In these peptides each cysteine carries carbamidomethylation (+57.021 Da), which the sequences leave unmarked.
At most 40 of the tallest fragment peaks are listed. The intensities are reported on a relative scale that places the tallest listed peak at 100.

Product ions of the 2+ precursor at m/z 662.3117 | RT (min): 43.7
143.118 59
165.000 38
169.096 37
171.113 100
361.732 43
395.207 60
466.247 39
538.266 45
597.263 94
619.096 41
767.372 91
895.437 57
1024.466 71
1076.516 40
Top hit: VAEEQGLSN[Deamidated]GYR
Conf.: 98%
PTMs: deamidation on N9 | Monoisotopic mass: 1322.6103 Da | Precursor mass error: -1.1 ppm | Matched intensity: 65% | Bond coverage: 6 of 11 | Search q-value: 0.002 | Taxon: Ramazzottius varieornatus | Stretches of unproven order: V1-A2, G6-L7, S8-N9, G10-R12
Annotation: y(3) (395.21); y(5) (597.26); y(7) (767.37); y(8) (895.44); y(9) (1024.47); b(2) (171.11); a(2) (143.12)

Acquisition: Species in the dataset: Ramazzottius varieornatus and Hypsibius exemplaris. Sample details: material: storage cells; treatment: starved 48 h. Peptides were produced with trypsin as the protease. Measured on Orbitrap Exploris 480 (HCD).